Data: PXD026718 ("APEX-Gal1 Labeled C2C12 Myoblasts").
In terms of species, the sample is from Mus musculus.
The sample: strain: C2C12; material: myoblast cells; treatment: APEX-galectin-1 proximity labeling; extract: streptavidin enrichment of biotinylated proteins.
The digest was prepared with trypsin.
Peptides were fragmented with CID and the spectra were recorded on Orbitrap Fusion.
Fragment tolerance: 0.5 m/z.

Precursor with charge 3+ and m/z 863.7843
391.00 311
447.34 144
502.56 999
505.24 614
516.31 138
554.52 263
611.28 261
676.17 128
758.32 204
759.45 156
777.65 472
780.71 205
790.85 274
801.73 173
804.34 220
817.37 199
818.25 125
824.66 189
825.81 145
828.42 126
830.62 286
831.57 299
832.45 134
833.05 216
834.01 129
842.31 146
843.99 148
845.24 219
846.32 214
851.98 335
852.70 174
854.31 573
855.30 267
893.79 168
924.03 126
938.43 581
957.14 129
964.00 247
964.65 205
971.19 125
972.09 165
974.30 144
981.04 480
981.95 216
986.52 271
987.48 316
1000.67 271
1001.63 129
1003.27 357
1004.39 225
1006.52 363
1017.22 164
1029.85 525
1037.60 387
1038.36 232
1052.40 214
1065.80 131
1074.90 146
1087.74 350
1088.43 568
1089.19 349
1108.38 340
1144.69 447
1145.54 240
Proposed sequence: SDVLTLDVLDVVTTDPPPDVHVSR 90%
Modified residues: none | Precursor mass error: -0.9 ppm | Share of listed intensity explained: 25% | Cleavages seen: 6 of 23 | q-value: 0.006 | Protein: Cytokine receptor-like factor 1 (Crlf1, Q9JM58)
Peak assignments:
y9++	502.56
b5	516.31
b6-H2O	611.28
y15++	817.37
y18++	981.04
y9-NH3	986.52
y9	1003.27
y9 13C	1004.39
y19++	1037.60
y20++	1088.43
y21++	1144.69